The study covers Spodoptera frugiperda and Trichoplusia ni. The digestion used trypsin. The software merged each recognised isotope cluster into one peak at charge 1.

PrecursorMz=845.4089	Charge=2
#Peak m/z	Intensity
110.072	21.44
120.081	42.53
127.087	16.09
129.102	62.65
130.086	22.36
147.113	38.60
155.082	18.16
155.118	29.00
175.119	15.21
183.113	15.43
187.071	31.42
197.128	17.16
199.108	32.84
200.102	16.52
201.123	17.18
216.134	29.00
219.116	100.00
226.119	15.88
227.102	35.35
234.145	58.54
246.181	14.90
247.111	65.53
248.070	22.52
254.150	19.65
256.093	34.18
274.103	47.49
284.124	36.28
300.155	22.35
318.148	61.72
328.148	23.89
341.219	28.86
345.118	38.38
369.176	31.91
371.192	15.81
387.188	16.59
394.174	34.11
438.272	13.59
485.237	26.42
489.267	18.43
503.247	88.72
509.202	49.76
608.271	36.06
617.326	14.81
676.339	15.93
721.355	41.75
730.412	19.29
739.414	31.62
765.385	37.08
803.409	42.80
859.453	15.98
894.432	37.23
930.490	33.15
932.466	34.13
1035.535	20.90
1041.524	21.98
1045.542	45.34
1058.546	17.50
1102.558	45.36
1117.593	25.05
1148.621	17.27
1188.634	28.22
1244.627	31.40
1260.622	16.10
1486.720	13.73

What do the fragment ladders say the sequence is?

A precursor at m/z 845.4089 with charge 2+ means a neutral mass of 1688.803 Da.

y ladder (C-terminus first), start = water + proton (19.018):
y1 147.113: +128.095 = K
y2 246.181: +99.068 = V
y4 489.267: +243.086 = maybe D + Q, or E + N, or G + W; order not shown
y5 617.326: +128.059 = Q
y6 730.412: +113.086 = L/I
y7 859.453: +129.041 = E
y8 930.490: +71.037 = A
y9 1058.546: +128.056 = Q
y10 1244.627: +186.081 = W
Spacing between the final y ion and MH+: 445.18 = unidentified residues

b series from the N-terminal end, starting value H+ (1.007):
b2 247.111: +246.104 = maybe M(+15.99) + V; order not shown
b3 318.148: +71.037 = A

From b 318.148, y 1244.627 and the neutral mass: 128.04 = Q

That gives {246.104}AQWQAELQ{243.086}VK; these steps do not settle the rest. Leu and Ile weigh the same, so both are written L.

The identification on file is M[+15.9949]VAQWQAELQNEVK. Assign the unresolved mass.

M[+15.9949]V accounts for the 246.104 gap (calc. 246.104).
NE accounts for the 243.086 gap (calc. 243.086).
Total: 1688.819 Da calculated, 1688.803 Da from the precursor.

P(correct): 90%
Peak annotations: {"129.102": "y1-18", "130.086": "y1-17", "147.113": "y1", "183.113": "b2-64", "219.116": "a2", "246.181": "y2", "247.111": "b2", "254.150": "b3-64", "318.148": "b3", "371.192": "internal ELQ", "485.237": "internal ELQN", "489.267": "y4", "617.326": "y5", "730.412": "y6", "859.453": "y7", "930.490": "y8", "1041.524": "y9-17", "1058.546": "y9", "1244.627": "y10"}